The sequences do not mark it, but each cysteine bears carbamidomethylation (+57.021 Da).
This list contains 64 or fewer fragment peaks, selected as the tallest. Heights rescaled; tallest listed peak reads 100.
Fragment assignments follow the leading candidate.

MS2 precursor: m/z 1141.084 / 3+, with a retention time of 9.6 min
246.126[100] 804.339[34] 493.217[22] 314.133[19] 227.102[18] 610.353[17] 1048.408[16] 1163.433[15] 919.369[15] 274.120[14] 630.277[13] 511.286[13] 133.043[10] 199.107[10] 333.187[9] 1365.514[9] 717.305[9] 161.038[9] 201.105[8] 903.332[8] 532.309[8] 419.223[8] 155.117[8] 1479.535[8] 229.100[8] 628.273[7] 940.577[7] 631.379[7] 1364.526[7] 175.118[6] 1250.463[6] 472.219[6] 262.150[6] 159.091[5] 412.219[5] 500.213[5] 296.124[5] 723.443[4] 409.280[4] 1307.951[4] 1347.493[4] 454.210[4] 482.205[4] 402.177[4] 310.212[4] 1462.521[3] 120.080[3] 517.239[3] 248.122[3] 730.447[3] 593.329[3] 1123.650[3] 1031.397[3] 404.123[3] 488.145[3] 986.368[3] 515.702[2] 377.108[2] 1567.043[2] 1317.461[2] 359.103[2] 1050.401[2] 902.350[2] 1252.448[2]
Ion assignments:
| m/z | ion |
|---|---|
| 175.118 | y1 +R |
| 262.150 | y2 +S |
| 333.187 | y3 +A |
| 493.217 | y4 +C |
| 630.277 | y5 +H |
| 717.305 | y6 +S |
| 804.339 | y7 +S |
| 919.369 | y8 +D |
| 1048.408 | y9 +E |
| 1163.433 | y10 +D |
| 1250.463 | y11 +S |
| 1479.535 | y13 +DN |
| 274.120 | b2 +CI |
| 500.213 | b4 +PE |
| 515.702 | y9-H2O 2+ |
| 1347.493 | y12-NH3 |
| 1462.521 | y13-NH3 |
| 482.205 | b4-H2O |
| 133.043 | a1 |
| 246.126 | a2 |
| 472.219 | a4 |
| 199.107 | int(PE-CO) |
| 227.102 | int(PE) |
| 296.124 | int(PES-H2O) |
| 314.133 | int(PES) |
| 359.103 | int(CDT-H2O) |
| 377.108 | int(CDT) |
| 402.177 | int(SWQ) |
| 404.123 | int(QCD) |
| 628.273 | int(PESWQ) |
| 120.080 | F immonium |
| 159.091 | W immonium |
What it could be: {"CIPESWQCDTFNDCEDNSDEDSSHCASR": "very high, 99%"}
Mods: only the fixed ones
Chemical formula: C133H193N41O58S4
Theoretical neutral mass: 3420.2296 Da
Explained intensity: 69%
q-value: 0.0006
Order not fixed by the main ion series: C1-I2, P3-E4, S5-E15, D16-N17

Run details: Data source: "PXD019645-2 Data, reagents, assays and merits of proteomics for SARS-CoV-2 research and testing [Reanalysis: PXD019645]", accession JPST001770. Proteins were subjected to digestion with trypsin. Measurements were performed with Orbitrap Fusion Lumos as the instrument.